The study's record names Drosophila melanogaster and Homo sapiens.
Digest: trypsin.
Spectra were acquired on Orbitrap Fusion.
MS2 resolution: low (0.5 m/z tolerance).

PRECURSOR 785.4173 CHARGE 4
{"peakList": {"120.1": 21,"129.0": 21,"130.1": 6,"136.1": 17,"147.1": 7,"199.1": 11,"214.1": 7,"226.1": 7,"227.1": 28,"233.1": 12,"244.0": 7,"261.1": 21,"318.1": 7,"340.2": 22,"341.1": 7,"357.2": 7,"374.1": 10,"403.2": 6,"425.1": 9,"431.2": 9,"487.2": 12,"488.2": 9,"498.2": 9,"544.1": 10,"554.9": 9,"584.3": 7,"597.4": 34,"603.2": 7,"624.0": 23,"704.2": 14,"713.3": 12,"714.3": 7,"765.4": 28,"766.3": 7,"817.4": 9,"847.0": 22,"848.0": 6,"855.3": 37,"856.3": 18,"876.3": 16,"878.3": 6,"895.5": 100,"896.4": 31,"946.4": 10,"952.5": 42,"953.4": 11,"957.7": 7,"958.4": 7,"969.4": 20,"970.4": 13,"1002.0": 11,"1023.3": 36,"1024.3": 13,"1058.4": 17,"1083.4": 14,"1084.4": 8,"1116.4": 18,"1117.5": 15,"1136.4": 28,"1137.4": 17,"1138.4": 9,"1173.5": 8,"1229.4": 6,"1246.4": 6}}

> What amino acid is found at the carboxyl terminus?
Lysine (K)

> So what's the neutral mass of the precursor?
Evaluating 4 × (m/z − 1.00728) gives 3137.640 Da.

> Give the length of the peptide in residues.
A total of 27 residues.

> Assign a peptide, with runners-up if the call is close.
LKVDQEYFLVNPYGLLYHEITASALNK
Estimated probability: 0.99
Lower-ranked matches: none close

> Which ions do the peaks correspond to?
120.1 = F immonium | 129.0 = y1-H2O | 147.1 = y1 | 214.1 = a2 | 244.0 = y2-NH3 | 261.1 = y2 | 341.1 = b3 | 374.1 = y3 | 584.3 = b5 | 597.4 = y16+++ | 603.2 = y6 | 704.2 = y7 | 713.3 = b6 | 714.3 = b6 isotope | 765.4 = y14++ | 817.4 = y8 | 847.0 = y15++ | 876.3 = b7 | 895.5 = y16++ | 946.4 = y9 | 952.5 = y17++ | 1002.0 = y18++ | 1023.3 = b8 | 1024.3 = b8 isotope | 1058.4 = y19++ | 1083.4 = y10 | 1084.4 = y10 isotope | 1136.4 = b9 | 1137.4 = b9 isotope | 1229.4 = y11-NH3 | 1246.4 = y11

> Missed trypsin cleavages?
1, after K2.

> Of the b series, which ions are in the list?
b3, b5, b6, b7, b8 and b9.

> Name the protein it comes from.
Protein hu-li tai shao (hts, Q02645, Drosophila melanogaster), residues 147 to 173.

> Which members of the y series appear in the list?
y1, y2, y3, y6, y7, y8, y9, y10, y11, y14, y15, y16, y17, y18 and y19.